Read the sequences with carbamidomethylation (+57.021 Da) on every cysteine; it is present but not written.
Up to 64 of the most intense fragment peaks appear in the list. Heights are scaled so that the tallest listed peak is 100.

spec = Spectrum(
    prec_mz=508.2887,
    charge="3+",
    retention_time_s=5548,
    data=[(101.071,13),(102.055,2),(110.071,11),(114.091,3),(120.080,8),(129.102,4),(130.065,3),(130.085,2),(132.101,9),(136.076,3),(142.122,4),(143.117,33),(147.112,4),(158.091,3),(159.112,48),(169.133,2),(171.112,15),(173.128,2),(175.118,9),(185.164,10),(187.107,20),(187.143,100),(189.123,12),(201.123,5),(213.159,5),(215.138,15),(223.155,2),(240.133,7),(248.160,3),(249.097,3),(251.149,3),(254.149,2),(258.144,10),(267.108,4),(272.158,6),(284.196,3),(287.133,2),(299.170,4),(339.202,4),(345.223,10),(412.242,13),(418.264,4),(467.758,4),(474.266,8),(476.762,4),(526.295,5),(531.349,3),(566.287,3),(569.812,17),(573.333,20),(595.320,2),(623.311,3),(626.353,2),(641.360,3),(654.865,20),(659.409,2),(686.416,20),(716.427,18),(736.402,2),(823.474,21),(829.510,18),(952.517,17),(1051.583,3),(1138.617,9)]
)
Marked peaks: 187.143 [a2], 159.112 [internal SV-CO], 143.117 [internal LG-CO], 823.474 [y7], 187.107 [internal SV], 686.416 [y6], 654.865 [y12 2+], 573.333 [y5], 569.812 [y10 2+], 952.517 [y8], 171.112 [internal LG], 215.138 [b2], 412.242 [y7 2+], 110.071 [Imm-H], 185.164 [internal LV-CO], 258.144 [internal GIS], 345.223 [y3], 1138.617 [y10], 175.118 [y1], 474.266 [y4], 240.133 [internal GIS-H2O], 272.158 [b3], 213.159 [internal LV], 526.295 [y9 2+], 201.123 [internal IS], 267.108 [internal EH], 476.762 [y8 2+], 467.758 [y8-H2O 2+], 1051.583 [y9], 251.149 [internal HL], 284.196 [internal LGI], 249.097 [internal EH-H2O], 158.091 [y1-NH3], 102.055 [Imm-E], 626.353 [y11 2+], 254.149 [b3-H2O], 173.128 [internal IS-CO], 223.155 [internal HL-CO]
Ranked matches:
- TLGISVEHLVEGLR - 0.99
Mods: none | Bonds covered: 11 of 13 | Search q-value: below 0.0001 | From protein: Secretoglobin family 3A member 2 (SCGB3A2, Q96PL1) | Location: 55-68 | Protein's organism: Homo sapiens

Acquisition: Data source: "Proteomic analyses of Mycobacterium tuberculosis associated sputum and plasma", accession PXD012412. Organisms in this study: Mycobacterium tuberculosis and Homo sapiens. Sample details: extract: FASP tryptic digest. The digest was prepared with trypsin. Note that the data were acquired on Q Exactive with HCD fragmentation.